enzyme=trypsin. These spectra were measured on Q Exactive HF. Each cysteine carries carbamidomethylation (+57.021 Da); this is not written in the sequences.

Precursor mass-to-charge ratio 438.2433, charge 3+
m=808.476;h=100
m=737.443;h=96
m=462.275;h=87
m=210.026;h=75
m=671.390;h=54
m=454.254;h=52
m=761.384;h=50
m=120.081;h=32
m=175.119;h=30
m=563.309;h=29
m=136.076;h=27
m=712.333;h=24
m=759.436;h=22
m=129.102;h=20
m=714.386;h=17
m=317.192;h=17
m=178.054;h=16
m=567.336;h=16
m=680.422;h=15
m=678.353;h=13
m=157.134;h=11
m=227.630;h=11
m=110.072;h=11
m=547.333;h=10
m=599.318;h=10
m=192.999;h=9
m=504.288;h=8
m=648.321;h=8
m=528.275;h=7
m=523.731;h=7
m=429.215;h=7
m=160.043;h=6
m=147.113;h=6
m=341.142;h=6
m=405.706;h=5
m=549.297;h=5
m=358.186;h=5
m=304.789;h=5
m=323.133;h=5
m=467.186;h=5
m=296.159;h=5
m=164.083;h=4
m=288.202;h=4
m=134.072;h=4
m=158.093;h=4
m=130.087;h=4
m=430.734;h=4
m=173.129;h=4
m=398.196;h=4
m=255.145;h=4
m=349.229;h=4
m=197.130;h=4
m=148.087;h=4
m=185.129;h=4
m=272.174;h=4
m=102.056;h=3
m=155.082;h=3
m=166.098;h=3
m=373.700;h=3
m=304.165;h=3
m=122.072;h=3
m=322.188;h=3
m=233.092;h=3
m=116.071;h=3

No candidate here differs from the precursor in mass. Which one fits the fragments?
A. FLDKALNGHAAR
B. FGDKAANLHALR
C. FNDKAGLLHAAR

FNDKAGLLHAAR, option C. b and y ions matched: 5 for A, 2 for B and 9 for C.

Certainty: 0.99
Matched peaks:
808.476: y8
737.443: y7
454.254: y4
120.081: imm. F
175.119: y1
317.192: y3
567.336: y5
680.422: y6
227.630: y4²⁺
110.072: imm. H
158.093: y1-NH3
373.700: b7²⁺
322.188: int. LHA